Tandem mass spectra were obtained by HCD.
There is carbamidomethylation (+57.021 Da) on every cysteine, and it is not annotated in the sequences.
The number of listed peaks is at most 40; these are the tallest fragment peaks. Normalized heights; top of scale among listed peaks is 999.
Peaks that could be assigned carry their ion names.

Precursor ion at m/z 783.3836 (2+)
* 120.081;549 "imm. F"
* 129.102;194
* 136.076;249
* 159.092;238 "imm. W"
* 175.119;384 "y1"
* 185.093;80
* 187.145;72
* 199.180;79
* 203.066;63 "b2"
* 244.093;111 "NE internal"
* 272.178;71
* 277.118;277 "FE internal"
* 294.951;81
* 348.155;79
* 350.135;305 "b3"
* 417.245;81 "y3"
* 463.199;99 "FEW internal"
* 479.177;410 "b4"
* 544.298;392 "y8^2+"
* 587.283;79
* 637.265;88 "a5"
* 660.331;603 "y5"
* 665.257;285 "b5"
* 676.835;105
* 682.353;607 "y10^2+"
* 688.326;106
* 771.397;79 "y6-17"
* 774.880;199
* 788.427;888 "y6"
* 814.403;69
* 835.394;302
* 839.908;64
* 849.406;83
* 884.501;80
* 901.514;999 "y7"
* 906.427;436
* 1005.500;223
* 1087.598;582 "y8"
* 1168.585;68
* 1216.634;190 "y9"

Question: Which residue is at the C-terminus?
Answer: That is arginine (R).

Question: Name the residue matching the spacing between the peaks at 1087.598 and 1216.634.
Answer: A difference of 129.036 is observed; it matches glutamate (E), residue mass 129.043.

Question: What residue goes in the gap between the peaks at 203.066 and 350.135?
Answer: The step is 147.069; phenylalanine (F) has residue mass 147.068 and matches it.

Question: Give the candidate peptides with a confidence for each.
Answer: SDFEWLKNELER
How sure: 99%